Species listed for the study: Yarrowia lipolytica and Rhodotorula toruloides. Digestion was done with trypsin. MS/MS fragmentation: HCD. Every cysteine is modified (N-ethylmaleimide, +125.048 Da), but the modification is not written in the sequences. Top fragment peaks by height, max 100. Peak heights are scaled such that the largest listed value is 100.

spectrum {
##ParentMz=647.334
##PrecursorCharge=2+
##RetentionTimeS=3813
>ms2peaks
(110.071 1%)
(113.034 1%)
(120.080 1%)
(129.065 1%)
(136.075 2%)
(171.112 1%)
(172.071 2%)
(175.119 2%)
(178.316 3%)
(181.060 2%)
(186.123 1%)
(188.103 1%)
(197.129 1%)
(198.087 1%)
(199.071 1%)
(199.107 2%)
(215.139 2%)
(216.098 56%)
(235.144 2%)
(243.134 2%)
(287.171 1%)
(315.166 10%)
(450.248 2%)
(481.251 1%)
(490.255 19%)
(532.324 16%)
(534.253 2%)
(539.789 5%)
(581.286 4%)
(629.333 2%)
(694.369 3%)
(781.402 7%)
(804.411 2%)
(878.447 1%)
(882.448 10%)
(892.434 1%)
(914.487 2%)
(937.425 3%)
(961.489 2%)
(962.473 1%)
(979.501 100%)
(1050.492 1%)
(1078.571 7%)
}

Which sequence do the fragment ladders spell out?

Neutral precursor mass: 1292.653 Da, from m/z 647.334 at charge 2+.

y series (read from the C-terminus; start 19.018, water plus a proton):
y1 175.119: +156.101 = R
y3 450.248: +275.129 = a gap consistent with F + Q, or K + M(+15.99)
y4 581.286: +131.038 = M
y5 694.369: +113.083 = L/I
y6 781.402: +87.033 = S
y7 882.448: +101.046 = T
y8 979.501: +97.053 = P
y9 1078.571: +99.070 = V
Delta (MH+ - last y): 215.09 = a gap consistent with N + T, or Q + S

Series: b; read from: N-terminus; start: a proton (1.007):
b2 216.098: +215.091 = a gap consistent with N + T, or Q + S
b3 315.166: +99.068 = V

These singly charged ions give only part of the sequence: <215.091>VPTSLM<275.129>R. I and L are not distinguished.

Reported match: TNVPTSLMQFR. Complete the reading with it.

215.091 = TN (calculated 215.091)
275.129 = QF (calculated 275.127)
Its calculated mass is 1292.655 Da, and the precursor gives 1292.653.

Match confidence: 99%
Fragment ions: 120.080 -> imm F; 171.112 -> int(PT-CO); 175.119 -> y1+; 188.103 -> a2+; 197.129 -> int(VP); 198.087 -> b2-H2O+; 199.071 -> b2-NH3+; 199.107 -> int(PT); 216.098 -> b2+; 287.171 -> a3+; 315.166 -> b3+; 450.248 -> y3+; 481.251 -> y8-H2O++; 490.255 -> y8++; 539.789 -> y9++; 581.286 -> y4+; 694.369 -> y5+; 781.402 -> y6+; 882.448 -> y7+; 961.489 -> y8-H2O+; 962.473 -> y8-NH3+; 979.501 -> y8+; 1078.571 -> y9+